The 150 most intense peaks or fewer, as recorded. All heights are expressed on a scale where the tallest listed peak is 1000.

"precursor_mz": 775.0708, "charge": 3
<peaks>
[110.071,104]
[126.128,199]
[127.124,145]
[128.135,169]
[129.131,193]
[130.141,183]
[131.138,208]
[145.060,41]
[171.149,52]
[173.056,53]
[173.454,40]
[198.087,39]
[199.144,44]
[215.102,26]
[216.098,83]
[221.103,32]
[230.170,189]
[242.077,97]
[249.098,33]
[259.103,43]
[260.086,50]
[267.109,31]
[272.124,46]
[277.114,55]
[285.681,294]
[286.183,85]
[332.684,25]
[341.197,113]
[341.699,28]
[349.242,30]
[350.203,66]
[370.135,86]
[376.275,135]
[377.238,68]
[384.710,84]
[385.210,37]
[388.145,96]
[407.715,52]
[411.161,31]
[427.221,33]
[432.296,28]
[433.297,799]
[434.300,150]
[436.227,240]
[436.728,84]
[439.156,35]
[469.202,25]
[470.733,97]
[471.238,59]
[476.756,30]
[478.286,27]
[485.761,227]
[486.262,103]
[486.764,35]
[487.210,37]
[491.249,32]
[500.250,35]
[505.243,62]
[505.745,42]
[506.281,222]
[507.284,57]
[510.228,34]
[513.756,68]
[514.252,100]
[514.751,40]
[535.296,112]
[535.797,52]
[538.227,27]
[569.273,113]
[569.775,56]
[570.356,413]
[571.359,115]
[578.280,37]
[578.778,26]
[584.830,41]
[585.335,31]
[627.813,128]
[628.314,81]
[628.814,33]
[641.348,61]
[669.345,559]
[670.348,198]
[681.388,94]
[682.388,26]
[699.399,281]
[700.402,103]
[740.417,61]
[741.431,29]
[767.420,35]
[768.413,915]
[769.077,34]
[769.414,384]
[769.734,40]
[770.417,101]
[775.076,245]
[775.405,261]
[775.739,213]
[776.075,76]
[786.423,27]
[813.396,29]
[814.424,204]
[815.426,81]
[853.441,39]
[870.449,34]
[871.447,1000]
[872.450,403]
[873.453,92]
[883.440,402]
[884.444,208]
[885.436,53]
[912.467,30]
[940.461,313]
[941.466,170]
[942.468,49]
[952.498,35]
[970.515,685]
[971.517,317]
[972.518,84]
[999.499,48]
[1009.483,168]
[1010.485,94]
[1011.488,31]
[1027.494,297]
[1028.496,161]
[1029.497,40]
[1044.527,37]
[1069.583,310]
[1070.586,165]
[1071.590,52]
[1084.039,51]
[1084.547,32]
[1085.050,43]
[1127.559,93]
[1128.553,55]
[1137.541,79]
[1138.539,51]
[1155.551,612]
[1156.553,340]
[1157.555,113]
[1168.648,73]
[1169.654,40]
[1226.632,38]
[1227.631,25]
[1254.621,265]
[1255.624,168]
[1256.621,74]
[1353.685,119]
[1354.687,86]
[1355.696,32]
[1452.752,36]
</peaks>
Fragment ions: 110.07 = imm. H; 126.13 = tag reporter; 127.12 = tag reporter; 128.14 = tag reporter; 129.13 = tag reporter; 130.14 = tag reporter; 131.14 = tag reporter; 145.06 = GS internal; 171.15 = VV-CO internal; 173.06 = N(+0.98)G internal; 198.09 = SQ-H2O internal; 199.14 = VV internal; 215.10 = VN(+0.98) internal; 216.10 = SQ internal; 230.17 = tag ion; 242.08 = N(+0.98)GS-H2O internal; 249.10 = EH-H2O internal; 260.09 = N(+0.98)GS internal; 267.11 = EH internal; 272.12 = VN(+0.98)G internal; 285.68 = y3 2+; 286.18 = y3 2+ isotope; 341.20 = y4-H2O 2+; 341.70 = y4-H2O 2+ isotope; 349.24 = a1; 350.20 = y4 2+; 376.28 = y1; 377.24 = b1; 388.15 = N(+0.98)GSQ internal; 407.72 = y5 2+; 427.22 = y6-H2O 2+; 433.30 = y2; 434.30 = y2 isotope; 436.23 = y6 2+; 436.73 = y6 2+ isotope; 439.16 = GDEH internal; 476.76 = y7-H2O 2+; 478.29 = a2; 485.76 = y7 2+; 486.26 = y7 2+ isotope; 486.76 = y7 2+ 2nd isotope; 506.28 = b2; 507.28 = b2 isotope; 535.30 = y8 2+; 535.80 = y8 2+ isotope; 570.36 = y3; 571.36 = y3 isotope; 584.83 = y9 2+; 585.34 = y9 2+ isotope; 641.35 = a3; 669.35 = b3; 670.35 = b3 isotope; 681.39 = y4-H2O; 682.39 = y4-H2O isotope; 699.40 = y4; 700.40 = y4 isotope; 740.42 = a4; 768.41 = b4; 769.41 = b4 isotope; 770.42 = b4 2nd isotope; 814.42 = y5; 815.43 = y5 isotope; 853.44 = y6-H2O; 871.45 = y6; 872.45 = y6 isotope; 873.45 = y6 2nd isotope; 883.44 = b5; 884.44 = b5 isotope; 912.47 = a6; 940.46 = b6; 941.47 = b6 isotope; 942.47 = b6 2nd isotope; 952.50 = y7-H2O; 970.52 = y7; 971.52 = y7 isotope; 972.52 = y7 2nd isotope; 999.50 = a7; 1009.48 = b7-H2O; 1010.49 = b7-H2O isotope; 1011.49 = b7-H2O 2nd isotope; 1027.49 = b7; 1028.50 = b7 isotope; 1029.50 = b7 2nd isotope; 1069.58 = y8; 1070.59 = y8 isotope; 1071.59 = y8 2nd isotope; 1127.56 = a8; 1128.55 = a8 isotope; 1137.54 = b8-H2O; 1138.54 = b8-H2O isotope; 1155.55 = b8; 1156.55 = b8 isotope; 1157.56 = b8 2nd isotope; 1168.65 = y9; 1169.65 = y9 isotope; 1226.63 = a9; 1227.63 = a9 isotope; 1254.62 = b9; 1255.62 = b9 isotope; 1256.62 = b9 2nd isotope; 1353.69 = b10; 1354.69 = b10 isotope; 1355.70 = b10 2nd isotope; 1452.75 = b11
Sequences that fit:
  (+229.16)-FEYVN(+0.98)GSQVVVGDEHGK(+229.16), 0.99
PTMs: a TMT 6/10/11-plex tag on the N-terminus, deamidation on N5 and a TMT 6/10/11-plex tag on K17 | Calculated monoisotopic mass: 2322.1898 Da | Precursor error: +0.3 ppm | Cleavages seen: 16 of 16 | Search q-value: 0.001 | Precursor neutral mass: 2322.191 Da | Order not shown by the fragments: none

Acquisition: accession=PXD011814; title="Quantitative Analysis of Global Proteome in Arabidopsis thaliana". The sample material stems from Arabidopsis thaliana. Liquid nitrogen grinding, urea lysis, TCA precipitation, trypsin digestion, TMT 6-plex labelling, high pH RP-HPLC into 18 fractions, nanoLC-MS/MS on Q Exactive with EASY-nLC 1000. The sample: material: seedling. Proteins were subjected to digestion with trypsin. Instrument: Q Exactive (fragmentation by HCD).